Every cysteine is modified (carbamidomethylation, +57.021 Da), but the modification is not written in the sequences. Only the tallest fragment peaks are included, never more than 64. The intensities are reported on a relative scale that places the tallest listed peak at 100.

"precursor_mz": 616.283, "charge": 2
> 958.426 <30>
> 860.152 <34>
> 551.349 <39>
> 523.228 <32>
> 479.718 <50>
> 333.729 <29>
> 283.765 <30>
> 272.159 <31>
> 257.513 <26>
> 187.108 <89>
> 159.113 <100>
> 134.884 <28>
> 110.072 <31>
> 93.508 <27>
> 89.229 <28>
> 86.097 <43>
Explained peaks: 272.159 -> y2 +SR[+10.0083] | 958.426 -> y8 | 479.718 -> y8 2+ | 523.228 -> y9 2+ +S | 187.108 -> b2 +SV | 159.113 -> a2
Candidate sequences:
1. SVSPCSNVESR[+10.0083] (confidence 65%)
Observed mass: 1230.551 Da

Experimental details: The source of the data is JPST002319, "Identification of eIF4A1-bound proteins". The sample was prepared from Homo sapiens. The study identifies proteins bound to the translation initiation factor eIF4A1 in HEK293 cells. Lysates from unlabelled naive cells and heavy-labelled cells expressing SBP-tagged eIF4A1 were subjected to streptavidin pulldown and pooled for a single SILAC LC-MS/MS analysis. Digestion of the proteins employed trypsin. Source instrument: Q Exactive.